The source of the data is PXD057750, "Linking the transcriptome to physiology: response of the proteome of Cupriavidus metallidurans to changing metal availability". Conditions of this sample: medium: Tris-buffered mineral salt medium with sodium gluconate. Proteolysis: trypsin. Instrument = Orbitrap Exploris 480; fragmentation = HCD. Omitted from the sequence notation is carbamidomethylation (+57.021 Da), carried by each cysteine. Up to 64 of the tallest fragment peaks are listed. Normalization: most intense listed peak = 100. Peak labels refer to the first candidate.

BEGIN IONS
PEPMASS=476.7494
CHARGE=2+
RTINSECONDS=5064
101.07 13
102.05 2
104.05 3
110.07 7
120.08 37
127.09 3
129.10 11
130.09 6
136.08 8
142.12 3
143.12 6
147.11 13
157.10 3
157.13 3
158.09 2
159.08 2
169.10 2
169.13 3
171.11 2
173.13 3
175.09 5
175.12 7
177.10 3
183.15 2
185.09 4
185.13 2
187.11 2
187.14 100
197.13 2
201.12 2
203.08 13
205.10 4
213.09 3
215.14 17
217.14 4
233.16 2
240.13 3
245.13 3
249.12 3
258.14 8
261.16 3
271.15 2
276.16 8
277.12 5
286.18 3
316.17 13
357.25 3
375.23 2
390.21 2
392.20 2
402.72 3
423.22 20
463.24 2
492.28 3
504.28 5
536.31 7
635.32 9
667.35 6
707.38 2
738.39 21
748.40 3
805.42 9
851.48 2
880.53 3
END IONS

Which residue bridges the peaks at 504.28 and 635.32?
Between the peaks lies a gap of 131.04, matching methionine (M), for which the residue mass is 131.04.

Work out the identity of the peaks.
175.12	y1
375.23	y3
504.28	y4
635.32	y5
748.40	y6
805.42	y7
205.10	b2
158.09	y1-NH3
177.10	a2
102.05	imm E
104.05	imm M
120.08	imm F

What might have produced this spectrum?
1) FGLMELSR | 0.99
Likely interfering peptide: TLAMIFEK (2+), giving y1 147.11, b2 215.14, y2 276.16, b3 286.18, y3 423.22, y4 536.31, y5 667.35, y6 738.39